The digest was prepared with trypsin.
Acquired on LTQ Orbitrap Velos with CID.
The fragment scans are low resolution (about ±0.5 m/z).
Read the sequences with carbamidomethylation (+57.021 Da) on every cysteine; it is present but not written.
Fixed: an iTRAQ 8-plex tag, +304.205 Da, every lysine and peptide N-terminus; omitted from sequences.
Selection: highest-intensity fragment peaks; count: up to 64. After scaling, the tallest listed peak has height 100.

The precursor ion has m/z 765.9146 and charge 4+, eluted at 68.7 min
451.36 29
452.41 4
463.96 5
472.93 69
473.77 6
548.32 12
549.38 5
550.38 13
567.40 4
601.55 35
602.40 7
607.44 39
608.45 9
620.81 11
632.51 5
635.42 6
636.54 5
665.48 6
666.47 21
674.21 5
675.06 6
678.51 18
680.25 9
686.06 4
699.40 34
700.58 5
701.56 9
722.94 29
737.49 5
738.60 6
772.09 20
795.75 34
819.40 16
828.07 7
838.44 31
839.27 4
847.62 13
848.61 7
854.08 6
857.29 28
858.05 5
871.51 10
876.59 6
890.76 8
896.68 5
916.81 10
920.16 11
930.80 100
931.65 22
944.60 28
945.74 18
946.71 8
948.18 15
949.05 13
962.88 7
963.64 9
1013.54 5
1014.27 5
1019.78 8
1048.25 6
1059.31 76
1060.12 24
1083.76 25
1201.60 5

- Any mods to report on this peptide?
  No.

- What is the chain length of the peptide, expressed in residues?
  The peptide has 18 residues.

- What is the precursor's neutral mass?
  3059.629 Da = 4 × (m/z − 1.00728).

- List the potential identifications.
  IKEEDFLTQFPCPPDSPK (prob. 99%)

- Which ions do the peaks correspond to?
  - y1, 451.36
- y1 M+1, 452.41
- y6 2+, 472.93
- y2, 548.32
- y2 M+1, 549.38
- y8 2+, 601.55
- y3, 635.42
- y9 2+, 675.06
- b6 2+, 686.06
- y5, 847.62
- y5 M+1, 848.61
- b9 2+, 857.29
- b10 2+, 930.80
- y6, 944.60
- y6 M+1, 945.74
- b12 2+, 1059.31
- y8, 1201.60

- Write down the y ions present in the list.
  y1, y2, y3, y5, y6, y8 and y9.

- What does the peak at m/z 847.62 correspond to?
  Peak at m/z 847.62, assigned y5: the last 5 residues (PDSPK), charge 1+.

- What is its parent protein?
  tRNA pseudouridine(55) synthase (Pus10, A0A0G2K0U8, Rattus norvegicus), residues 255 to 272.